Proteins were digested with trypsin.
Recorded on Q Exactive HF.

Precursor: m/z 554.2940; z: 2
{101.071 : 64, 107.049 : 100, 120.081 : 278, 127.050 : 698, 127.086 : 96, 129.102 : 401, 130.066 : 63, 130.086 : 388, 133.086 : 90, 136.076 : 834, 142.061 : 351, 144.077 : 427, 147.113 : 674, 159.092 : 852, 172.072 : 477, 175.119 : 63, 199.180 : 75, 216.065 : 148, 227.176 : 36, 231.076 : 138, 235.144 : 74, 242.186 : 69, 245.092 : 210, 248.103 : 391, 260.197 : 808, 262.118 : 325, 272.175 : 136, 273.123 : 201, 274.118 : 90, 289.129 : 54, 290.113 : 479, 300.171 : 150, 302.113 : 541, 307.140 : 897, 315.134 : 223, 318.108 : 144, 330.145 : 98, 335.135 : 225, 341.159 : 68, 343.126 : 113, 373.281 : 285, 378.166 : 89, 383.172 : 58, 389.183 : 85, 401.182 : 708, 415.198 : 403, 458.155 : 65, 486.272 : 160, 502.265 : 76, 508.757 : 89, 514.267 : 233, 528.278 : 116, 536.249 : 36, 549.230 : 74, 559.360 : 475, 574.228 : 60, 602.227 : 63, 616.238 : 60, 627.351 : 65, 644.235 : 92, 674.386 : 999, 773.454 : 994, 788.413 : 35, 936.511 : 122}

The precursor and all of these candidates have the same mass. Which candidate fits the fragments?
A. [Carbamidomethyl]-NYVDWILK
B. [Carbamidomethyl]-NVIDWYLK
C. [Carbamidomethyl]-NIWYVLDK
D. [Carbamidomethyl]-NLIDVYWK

A = [Carbamidomethyl]-NYVDWILK. How many b and y ions match? 10 for A, 4 for B, 3 for C and 3 for D.

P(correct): 85%
Peaks accounted for: 147.113 is y1 +K, 260.197 is y2 +L, 373.281 is y3 +I, 559.360 is y4 +W, 674.386 is y5 +D, 773.454 is y6 +V, 936.511 is y7 +Y, 172.072 is b1 +[Carbamidomethyl]-N, 335.135 is b2 +Y, 549.230 is b4 +VD, 129.102 is y1-H2O, 130.086 is y1-NH3, 242.186 is y2-H2O, 318.108 is b2-NH3, 144.077 is a1, 307.140 is a2, 199.180 is internal IL-CO, 227.176 is internal IL, 272.175 is internal WI-CO, 274.118 is internal DW-CO, 300.171 is internal WI, 302.113 is internal DW, 378.166 is internal YVD, 401.182 is internal VDW, 415.198 is internal DWI, 514.267 is internal VDWI, 528.278 is internal DWIL, 136.076 is immonium Y, 159.092 is immonium W